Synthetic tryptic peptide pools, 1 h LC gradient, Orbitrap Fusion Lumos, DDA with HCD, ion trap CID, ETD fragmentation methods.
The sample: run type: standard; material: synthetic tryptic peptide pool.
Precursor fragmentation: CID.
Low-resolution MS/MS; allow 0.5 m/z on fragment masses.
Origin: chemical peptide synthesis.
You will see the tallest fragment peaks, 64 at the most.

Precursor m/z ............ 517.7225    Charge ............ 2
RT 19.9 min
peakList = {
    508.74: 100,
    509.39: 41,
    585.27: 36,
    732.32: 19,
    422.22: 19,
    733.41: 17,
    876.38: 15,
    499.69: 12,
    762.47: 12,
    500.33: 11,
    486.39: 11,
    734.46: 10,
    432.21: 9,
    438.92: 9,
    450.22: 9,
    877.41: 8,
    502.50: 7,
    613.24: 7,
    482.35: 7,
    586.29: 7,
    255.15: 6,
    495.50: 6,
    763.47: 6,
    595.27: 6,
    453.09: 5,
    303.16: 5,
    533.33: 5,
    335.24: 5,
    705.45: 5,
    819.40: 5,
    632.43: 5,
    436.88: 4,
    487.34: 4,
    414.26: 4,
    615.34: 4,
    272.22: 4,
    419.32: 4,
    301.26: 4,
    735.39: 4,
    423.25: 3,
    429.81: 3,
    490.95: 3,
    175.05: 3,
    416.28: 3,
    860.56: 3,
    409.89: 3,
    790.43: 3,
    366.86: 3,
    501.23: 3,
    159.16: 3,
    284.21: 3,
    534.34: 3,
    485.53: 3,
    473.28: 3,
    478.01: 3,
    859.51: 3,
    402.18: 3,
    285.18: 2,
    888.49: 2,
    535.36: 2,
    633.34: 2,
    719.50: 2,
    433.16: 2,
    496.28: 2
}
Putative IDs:
  ASGSFYSC[Carbamidomethyl]R | very strong
Intensity explained: 51%
Bonds covered: 7 of 8
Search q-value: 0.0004
Marked peaks: prec-H2O++ 508.74 | y4+ 585.27 | y5+ 732.32 | y3+ 422.22 | y7+ 876.38 | b5-H2O+ 432.21 | y7++ 438.92 | b5+ 450.22 | y7+ iso1 877.41 | b6+ 613.24 | y4+ iso1 586.29 | b6-H2O+ 595.27 | b4+ 303.16 | y2+ 335.24 | y6+ 819.40 | y3+ iso1 423.25 | y1+ 175.05 | b2+ 159.16 | b5-H2O+ iso1 433.16